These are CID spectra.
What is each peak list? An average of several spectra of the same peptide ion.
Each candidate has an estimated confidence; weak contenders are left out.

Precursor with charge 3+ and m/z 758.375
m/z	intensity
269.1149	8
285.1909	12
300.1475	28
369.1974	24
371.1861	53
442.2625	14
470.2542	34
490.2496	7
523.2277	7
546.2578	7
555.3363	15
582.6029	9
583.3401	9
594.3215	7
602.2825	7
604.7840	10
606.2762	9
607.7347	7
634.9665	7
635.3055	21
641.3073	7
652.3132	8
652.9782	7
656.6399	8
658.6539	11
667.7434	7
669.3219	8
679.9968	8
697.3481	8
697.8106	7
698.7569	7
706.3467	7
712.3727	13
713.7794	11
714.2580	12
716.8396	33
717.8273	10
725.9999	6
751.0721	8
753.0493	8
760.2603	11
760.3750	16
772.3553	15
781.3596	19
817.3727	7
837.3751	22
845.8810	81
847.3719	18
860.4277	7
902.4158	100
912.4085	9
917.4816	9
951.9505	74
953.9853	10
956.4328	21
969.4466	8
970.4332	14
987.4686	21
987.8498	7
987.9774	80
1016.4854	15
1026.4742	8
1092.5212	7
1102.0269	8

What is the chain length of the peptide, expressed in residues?
Residues: 19.

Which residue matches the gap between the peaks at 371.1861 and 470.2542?
Gap 99.0681: valine (V), residue mass 99.0684.

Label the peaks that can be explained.
369.1974 is y3, 669.3219 is y5, 956.4328 is y7, 716.8396 is y11^2+, 781.3596 is y12^2+, 845.8810 is y13^2+, 902.4158 is y14^2+, 951.9505 is y15^2+, 987.4686 is y16^2+, 658.6539 is y16^3+, 300.1475 is b3, 371.1861 is b4, 470.2542 is b5, 583.3401 is b6, 712.3727 is b7, 772.3553 is y12-H2O^2+, 837.3751 is y13-NH3^2+, 1092.5212 is y18-H2O^2+, 442.2625 is a5, 555.3363 is a6

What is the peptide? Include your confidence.
ADIAVLEEPEHLTWYHHGR
Assignment confidence: confident